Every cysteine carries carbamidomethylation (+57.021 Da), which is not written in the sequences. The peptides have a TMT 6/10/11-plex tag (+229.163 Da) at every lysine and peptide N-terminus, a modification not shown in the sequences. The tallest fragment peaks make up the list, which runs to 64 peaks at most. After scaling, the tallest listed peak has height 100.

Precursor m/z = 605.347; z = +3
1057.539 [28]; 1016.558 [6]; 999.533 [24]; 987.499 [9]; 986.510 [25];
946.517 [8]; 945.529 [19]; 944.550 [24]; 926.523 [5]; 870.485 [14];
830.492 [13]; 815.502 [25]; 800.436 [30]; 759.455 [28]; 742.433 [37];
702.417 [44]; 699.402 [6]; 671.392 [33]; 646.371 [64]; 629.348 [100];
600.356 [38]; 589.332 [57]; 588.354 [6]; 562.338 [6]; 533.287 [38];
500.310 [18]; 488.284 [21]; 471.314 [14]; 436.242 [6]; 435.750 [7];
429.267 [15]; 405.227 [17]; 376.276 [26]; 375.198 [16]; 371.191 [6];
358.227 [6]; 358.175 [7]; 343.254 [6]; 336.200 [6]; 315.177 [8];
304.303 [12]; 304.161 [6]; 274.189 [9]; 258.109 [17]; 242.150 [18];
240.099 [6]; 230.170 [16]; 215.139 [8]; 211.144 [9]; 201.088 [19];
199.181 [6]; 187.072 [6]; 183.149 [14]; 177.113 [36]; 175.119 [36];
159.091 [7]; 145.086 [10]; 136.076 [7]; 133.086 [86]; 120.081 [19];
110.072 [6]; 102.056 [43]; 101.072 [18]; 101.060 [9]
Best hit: AQAELQELLTIAER - almost certain
Mods: only the fixed ones
Elemental formula: C76[13C]4H137N20[15N]O26
Theoretical neutral mass: 1813.0148 Da
Measured neutral mass: 1813.019 Da
Peaks accounted for:
1057.539 [28] [none]; 1016.558 [6] [none]; 999.533 [24] [b7]; 987.499 [9] [none]; 986.510 [25] [none];
946.517 [8] [none]; 945.529 [19] [none]; 944.550 [24] [y8]; 926.523 [5] [none]; 870.485 [14] [b6];
830.492 [13] [none]; 815.502 [25] [y7]; 800.436 [30] [none]; 759.455 [28] [none]; 742.433 [37] [b5];
702.417 [44] [y6]; 699.402 [6] [none]; 671.392 [33] [none]; 646.371 [64] [none]; 629.348 [100] [b4];
600.356 [38] [none]; 589.332 [57] [y5]; 588.354 [6] [none]; 562.338 [6] [none]; 533.287 [38] [none];
500.310 [18] [b3]; 488.284 [21] [y4]; 471.314 [14] [none]; 436.242 [6] [none]; 435.750 [7] [none];
429.267 [15] [b2]; 405.227 [17] [none]; 376.276 [26] [none]; 375.198 [16] [y3]; 371.191 [6] [internal-ELQ];
358.227 [6] [none]; 358.175 [7] [y3-NH3]; 343.254 [6] [none]; 336.200 [6] [none]; 315.177 [8] [none];
304.303 [12] [none]; 304.161 [6] [y2]; 274.189 [9] [none]; 258.109 [17] [none]; 242.150 [18] [none];
240.099 [6] [none]; 230.170 [16] [cleaved tag]; 215.139 [8] [none]; 211.144 [9] [none]; 201.088 [19] [none];
199.181 [6] [none]; 187.072 [6] [none]; 183.149 [14] [none]; 177.113 [36] [none]; 175.119 [36] [y1];
159.091 [7] [none]; 145.086 [10] [none]; 136.076 [7] [none]; 133.086 [86] [none]; 120.081 [19] [none];
110.072 [6] [none]; 102.056 [43] [imm E]; 101.072 [18] [imm Q]; 101.060 [9] [none]

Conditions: The sample comes from Rattus norvegicus. Recorded for this sample: material: adenohypophysis; multiplexed conditions: negative control and GnRH (gonadorelin) treated. The peptides result from digestion with trypsin. Acquired on Q Exactive HF with HCD.